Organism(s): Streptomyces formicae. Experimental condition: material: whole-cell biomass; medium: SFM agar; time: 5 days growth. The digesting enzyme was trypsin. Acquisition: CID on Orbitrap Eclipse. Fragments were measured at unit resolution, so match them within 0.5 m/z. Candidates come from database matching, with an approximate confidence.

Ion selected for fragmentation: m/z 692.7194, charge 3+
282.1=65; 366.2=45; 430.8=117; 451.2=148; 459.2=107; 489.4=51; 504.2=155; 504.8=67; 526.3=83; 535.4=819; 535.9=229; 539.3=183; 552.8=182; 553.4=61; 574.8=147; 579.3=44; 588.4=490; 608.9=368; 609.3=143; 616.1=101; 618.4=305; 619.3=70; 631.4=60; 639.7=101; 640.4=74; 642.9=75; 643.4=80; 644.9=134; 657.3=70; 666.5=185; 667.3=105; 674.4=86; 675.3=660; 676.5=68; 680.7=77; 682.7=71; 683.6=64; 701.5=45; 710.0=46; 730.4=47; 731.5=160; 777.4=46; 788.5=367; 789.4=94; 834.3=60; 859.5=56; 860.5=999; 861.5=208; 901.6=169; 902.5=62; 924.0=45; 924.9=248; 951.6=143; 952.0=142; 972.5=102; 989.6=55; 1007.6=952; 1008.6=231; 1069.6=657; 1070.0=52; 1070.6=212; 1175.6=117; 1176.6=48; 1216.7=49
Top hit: (+304.21)-LAELEFPALLSEFHR, probability 99%
Bonds covered: 11 of 14 | From protein: N-carbamoylputrescine amidase (KY5_6137c, A0A291QI86) | Taxon: Streptomyces formicae
Fragment annotation:
282.1=65 = ?; 366.2=45 = ?; 430.8=117 = b5^2+; 451.2=148 = y7^2+; 459.2=107 = y3; 489.4=51 = b2; 504.2=155 = ?; 504.8=67 = ?; 526.3=83 = y9-H2O^2+; 535.4=819 = y9^2+; 535.9=229 = ?; 539.3=183 = ?; 552.8=182 = b7^2+; 553.4=61 = ?; 574.8=147 = ?; 579.3=44 = ?; 588.4=490 = y4 or b8^2+; 608.9=368 = y10^2+; 609.3=143 = ?; 616.1=101 = ?; 618.4=305 = b3; 619.3=70 = b3 M+1; 631.4=60 = ?; 639.7=101 = ?; 640.4=74 = ?; 642.9=75 = ?; 643.4=80 = ?; 644.9=134 = b9^2+; 657.3=70 = y5-H2O; 666.5=185 = ?; 667.3=105 = ?; 674.4=86 = ?; 675.3=660 = y5; 676.5=68 = y5 M+1; 680.7=77 = ?; 682.7=71 = ?; 683.6=64 = ?; 701.5=45 = b10^2+; 710.0=46 = ?; 730.4=47 = ?; 731.5=160 = b4; 777.4=46 = ?; 788.5=367 = y6; 789.4=94 = y6 M+1; 834.3=60 = ?; 859.5=56 = ?; 860.5=999 = b5; 861.5=208 = b5 M+1; 901.6=169 = y7; 902.5=62 = y7 M+1; 924.0=45 = ?; 924.9=248 = ?; 951.6=143 = b14^2+; 952.0=142 = ?; 972.5=102 = y8; 989.6=55 = b6-H2O; 1007.6=952 = b6; 1008.6=231 = b6 M+1; 1069.6=657 = y9; 1070.0=52 = ?; 1070.6=212 = ?; 1175.6=117 = b8; 1176.6=48 = b8 M+1; 1216.7=49 = y10